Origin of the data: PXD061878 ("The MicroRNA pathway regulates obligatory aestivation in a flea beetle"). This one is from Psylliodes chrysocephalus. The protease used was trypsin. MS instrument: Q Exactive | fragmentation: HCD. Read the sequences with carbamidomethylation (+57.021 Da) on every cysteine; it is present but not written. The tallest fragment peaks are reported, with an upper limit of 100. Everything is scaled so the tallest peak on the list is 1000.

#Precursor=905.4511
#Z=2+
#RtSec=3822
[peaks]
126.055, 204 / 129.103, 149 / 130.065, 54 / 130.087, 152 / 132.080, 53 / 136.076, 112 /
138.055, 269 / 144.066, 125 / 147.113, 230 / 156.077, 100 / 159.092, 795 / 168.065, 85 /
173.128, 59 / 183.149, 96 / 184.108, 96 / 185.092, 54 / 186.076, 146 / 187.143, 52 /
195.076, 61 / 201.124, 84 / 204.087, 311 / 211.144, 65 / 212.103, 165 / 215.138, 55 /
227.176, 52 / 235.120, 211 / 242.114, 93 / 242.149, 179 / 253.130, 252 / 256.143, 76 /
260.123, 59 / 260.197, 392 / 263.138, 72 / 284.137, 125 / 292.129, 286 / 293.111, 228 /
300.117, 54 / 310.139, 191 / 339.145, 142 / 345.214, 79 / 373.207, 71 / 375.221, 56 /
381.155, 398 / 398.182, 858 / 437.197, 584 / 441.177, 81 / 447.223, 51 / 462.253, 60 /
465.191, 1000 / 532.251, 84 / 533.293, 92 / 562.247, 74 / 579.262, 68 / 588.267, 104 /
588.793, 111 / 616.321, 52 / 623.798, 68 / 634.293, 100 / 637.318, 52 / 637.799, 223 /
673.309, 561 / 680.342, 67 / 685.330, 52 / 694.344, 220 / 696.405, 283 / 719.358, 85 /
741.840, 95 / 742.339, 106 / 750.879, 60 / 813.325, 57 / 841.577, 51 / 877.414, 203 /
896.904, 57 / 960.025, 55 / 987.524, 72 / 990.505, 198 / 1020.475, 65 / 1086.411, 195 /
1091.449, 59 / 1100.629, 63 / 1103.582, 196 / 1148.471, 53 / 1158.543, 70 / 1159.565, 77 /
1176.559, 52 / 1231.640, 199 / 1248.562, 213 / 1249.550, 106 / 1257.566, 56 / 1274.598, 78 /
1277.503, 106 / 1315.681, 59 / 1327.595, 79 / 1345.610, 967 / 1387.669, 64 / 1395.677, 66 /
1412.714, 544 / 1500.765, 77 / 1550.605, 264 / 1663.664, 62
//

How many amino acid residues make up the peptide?
The peptide has 16 residues.

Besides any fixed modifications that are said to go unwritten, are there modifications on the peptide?
Negative.

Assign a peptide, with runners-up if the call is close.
{"NPWPNVDAHSGVLLQY": "99%"}

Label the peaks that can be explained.
310.14 → y2 +QY
987.52 → y9
1315.68 → y12 +NVD
1412.71 → y13 +P
212.10 → b2 +NP
398.18 → b3 +W
588.27 → b11^2
1274.60 → b12 +V
637.80 → b12^2
1387.67 → b13 +L
694.34 → b13^2
1500.77 → b14 +L
750.88 → b14^2
292.13 → y2-H2O
293.11 → y2-NH3
1395.68 → y13-NH3
195.08 → b2-NH3
381.16 → b3-NH3
579.26 → b11-H2O^2
1257.57 → b12-NH3
685.33 → b13-H2O^2
184.11 → a2
634.29 → int PNVDAH
136.08 → immonium Y
159.09 → immonium W

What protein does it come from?
Citrate synthase (PSYICH_LOCUS9593, A0A9P0GCZ5), residues 385 to 400 (not unique: other genes encoding it, 2).

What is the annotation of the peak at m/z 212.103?
The ion observed at m/z 212.103 is b2. It represents the first 2 residues (NP), charge 1+.

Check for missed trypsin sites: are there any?
None present.

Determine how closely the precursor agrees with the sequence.
Error +1.7 ppm vs. calculated m/z 905.4496.